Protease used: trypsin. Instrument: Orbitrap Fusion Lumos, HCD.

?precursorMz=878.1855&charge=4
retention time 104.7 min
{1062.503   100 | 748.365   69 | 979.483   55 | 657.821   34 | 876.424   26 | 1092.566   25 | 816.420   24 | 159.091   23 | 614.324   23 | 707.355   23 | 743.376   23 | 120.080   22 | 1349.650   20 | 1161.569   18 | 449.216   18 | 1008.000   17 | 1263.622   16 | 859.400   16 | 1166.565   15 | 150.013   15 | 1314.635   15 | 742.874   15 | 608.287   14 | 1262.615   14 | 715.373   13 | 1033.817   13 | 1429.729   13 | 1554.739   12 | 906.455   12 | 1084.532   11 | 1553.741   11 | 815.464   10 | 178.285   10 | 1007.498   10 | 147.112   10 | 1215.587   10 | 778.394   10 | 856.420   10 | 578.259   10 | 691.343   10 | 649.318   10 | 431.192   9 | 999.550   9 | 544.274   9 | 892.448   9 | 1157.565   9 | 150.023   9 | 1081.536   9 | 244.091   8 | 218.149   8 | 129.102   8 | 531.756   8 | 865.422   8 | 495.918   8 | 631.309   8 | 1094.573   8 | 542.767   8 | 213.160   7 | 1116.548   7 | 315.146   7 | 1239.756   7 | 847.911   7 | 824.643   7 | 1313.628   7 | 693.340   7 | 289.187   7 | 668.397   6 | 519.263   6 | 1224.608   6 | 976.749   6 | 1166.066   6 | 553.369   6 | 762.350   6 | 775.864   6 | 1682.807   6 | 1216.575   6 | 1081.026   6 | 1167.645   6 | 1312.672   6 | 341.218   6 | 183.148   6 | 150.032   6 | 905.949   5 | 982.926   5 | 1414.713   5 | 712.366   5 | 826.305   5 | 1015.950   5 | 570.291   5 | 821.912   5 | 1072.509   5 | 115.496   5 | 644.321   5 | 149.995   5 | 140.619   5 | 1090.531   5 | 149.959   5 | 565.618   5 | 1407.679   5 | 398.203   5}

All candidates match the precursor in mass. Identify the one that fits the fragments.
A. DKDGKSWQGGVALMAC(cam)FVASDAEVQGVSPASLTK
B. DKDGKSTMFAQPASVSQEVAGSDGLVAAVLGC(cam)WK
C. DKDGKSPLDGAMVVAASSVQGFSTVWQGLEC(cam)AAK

The answer is C. Ion matches (b and y): 4 for A, 4 for B and 30 for C.

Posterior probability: 99%
Explained peaks: F immonium 120.080, y1-H2O+ 129.102, y1+ 147.112, W immonium 159.091, y2+ 218.149, internal DGA 244.091, y3+ 289.187, internal WQ 315.146, internal VVAA 341.218, y4+ 449.216, b16+++ 519.263, y9++ 531.756, b11++ 542.767, b5+ 544.274, y5+ 578.259, b12++ 608.287, b6+ 631.309, b13++ 657.821, y6+ 691.343, b14++ 707.355, b15++ 742.874, b15++ isotope 743.376, y7+ 748.365, b16++ 778.394, b17++ 821.912, b18-H2O++ 856.420, y8-NH3+ 859.400, b18++ 865.422, y8+ 876.424, b19-H2O++ 905.949, b19-NH3++ 906.455, b21++ 1007.498, b21++ isotope 1008.000, y9+ 1062.503, b22-NH3++ 1072.509, b22++ 1081.026, b22++ isotope 1081.536, b11+ 1084.532, y10+ 1161.569, b24-H2O++ 1166.066, b24-NH3++ 1166.565, b25++ 1224.608, y11+ 1262.615, y11+ isotope 1263.622, b13+ 1314.635, y12+ 1349.650, y14+ 1553.741, y14+ isotope 1554.739